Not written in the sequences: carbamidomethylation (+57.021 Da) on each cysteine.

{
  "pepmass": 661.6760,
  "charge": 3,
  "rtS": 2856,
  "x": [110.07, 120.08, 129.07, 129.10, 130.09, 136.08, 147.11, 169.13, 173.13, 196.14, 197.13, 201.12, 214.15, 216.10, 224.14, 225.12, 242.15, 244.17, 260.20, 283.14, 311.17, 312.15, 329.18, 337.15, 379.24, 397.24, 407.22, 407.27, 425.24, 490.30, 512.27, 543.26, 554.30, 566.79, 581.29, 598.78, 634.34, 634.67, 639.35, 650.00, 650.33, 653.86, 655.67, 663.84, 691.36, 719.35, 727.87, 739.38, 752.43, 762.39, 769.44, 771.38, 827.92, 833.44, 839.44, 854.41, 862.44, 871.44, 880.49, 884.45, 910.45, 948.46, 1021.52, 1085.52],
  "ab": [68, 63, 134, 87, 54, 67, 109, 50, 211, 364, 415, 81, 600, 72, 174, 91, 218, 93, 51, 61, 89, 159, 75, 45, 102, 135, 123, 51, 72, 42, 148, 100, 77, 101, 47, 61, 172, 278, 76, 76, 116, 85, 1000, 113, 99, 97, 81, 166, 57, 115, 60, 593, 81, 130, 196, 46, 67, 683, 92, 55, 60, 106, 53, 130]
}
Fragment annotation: Imm-H (110.07), Imm-F (120.08), y1-H2O (129.10), y1-NH3 (130.09), y1 (147.11), internal-IS-CO (173.13), internal-IS (201.12), a2 (214.15), internal-SQ (216.10), b2-H2O (224.14), b2-NH3 (225.12), b2 (242.15), y2 (260.20), b3-H2O (311.17), b3-NH3 (312.15), b3 (329.18), y3 (407.27), b4-NH3 (425.24), y4-CH4SO (490.30), b5-NH3 (512.27), y9++ (543.26), y4 (554.30), b10-H2O++ (566.79), y15+++ (581.29), y10-NH3++ (598.78), b6-H2O (639.35), p-H2O+++ (655.67), y11++ (663.84), y5 (691.36), y12-NH3++ (719.35), y12++ (727.87), y13-CH4SO++ (739.38), b7-H2O (752.43), y6 (762.39), y7-CH4SO (769.44), y13++ (771.38), y14++ (827.92), y7 (833.44), y15-CH4SO++ (839.44), y15-H2O++ (862.44), y15++ (871.44), b8-H2O (880.49), b16-NH3++ (910.45), y8 (948.46), y9-CH4SO (1021.52), y9 (1085.52)
Match: QISLSQLQHDAAHM[Oxidation]FIK
Certainty: 0.99
Elemental formula: C87H139N25O26S
Explained intensity: 74%
Bond coverage: 14 of 16
From protein: Disintegrin and metalloproteinase domain-containing protein 21 (ADAM21, Q9UKJ8)
Organism: Homo sapiens

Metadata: The sample originates from Homo sapiens. Protein cleavage by trypsin. For these spectra the fragmentation method was HCD.